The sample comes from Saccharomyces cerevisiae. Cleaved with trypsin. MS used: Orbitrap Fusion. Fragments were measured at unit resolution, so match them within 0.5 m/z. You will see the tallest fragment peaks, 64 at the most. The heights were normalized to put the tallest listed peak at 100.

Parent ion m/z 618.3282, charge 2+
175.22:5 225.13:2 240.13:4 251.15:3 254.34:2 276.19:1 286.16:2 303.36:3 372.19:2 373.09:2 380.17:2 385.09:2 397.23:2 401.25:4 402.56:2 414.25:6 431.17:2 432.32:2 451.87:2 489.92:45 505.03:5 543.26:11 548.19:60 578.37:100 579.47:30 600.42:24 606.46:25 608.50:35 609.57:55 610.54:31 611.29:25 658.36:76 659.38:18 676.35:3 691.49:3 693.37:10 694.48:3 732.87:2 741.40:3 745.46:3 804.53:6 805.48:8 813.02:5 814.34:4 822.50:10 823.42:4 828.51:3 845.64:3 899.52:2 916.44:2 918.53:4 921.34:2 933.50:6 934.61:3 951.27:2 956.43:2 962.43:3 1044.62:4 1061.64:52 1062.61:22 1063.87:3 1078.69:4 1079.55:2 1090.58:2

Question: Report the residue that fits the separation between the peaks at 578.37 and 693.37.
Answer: The residue matching the gap of 115.00 is aspartate (D), residue mass 115.03.

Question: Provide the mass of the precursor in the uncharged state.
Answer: The m/z less the proton mass (1.00728), all multiplied by 2, is 1234.642 Da.

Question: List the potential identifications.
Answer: KEREDFQKR [0.99]

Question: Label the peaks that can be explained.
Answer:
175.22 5 y1
225.13 2 ?
240.13 4 b2-H2O
251.15 3 ?
254.34 2 ?
276.19 1 ?
286.16 2 ?
303.36 3 y2
372.19 2 ?
373.09 2 ?
380.17 2 ?
385.09 2 ?
397.23 2 b3-NH3
401.25 4 ?
402.56 2 ?
414.25 6 ?
431.17 2 ?
432.32 2 ?
451.87 2 ?
489.92 45 y7++
505.03 5 ?
543.26 11 b4
548.19 60 ?
578.37 100 y4
579.47 30 y4 isotope
600.42 24 ?
606.46 25 ?
608.50 35 ?
609.57 55 parent-H2O++
610.54 31 ?
611.29 25 ?
658.36 76 b5
659.38 18 b5 isotope
676.35 3 y5-NH3
691.49 3 ?
693.37 10 y5
694.48 3 y5 isotope
732.87 2 ?
741.40 3 ?
745.46 3 ?
804.53 6 y6-H2O
805.48 8 b6
813.02 5 ?
814.34 4 ?
822.50 10 y6
823.42 4 y6 isotope
828.51 3 ?
845.64 3 ?
899.52 2 ?
916.44 2 b7-NH3
918.53 4 ?
921.34 2 ?
933.50 6 b7
934.61 3 b7 isotope
951.27 2 ?
956.43 2 ?
962.43 3 ?
1044.62 4 b8-NH3
1061.64 52 b8
1062.61 22 b8 isotope
1063.87 3 ?
1078.69 4 ?
1079.55 2 ?
1090.58 2 y8-NH3

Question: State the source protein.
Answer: SWI/SNF chromatin-remodeling complex subunit SWI1 (SWI1, P09547), residues 613 to 621.

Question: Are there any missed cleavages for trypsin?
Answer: Missed after K1, R3 and K8; count 3.

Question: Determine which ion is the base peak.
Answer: Identity of m/z 578.37: y4 - the last 4 residues (FQKR), charge 1+.

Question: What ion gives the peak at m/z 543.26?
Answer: That peak, m/z 543.26, is b4: the first 4 residues (KERE), charge 1+.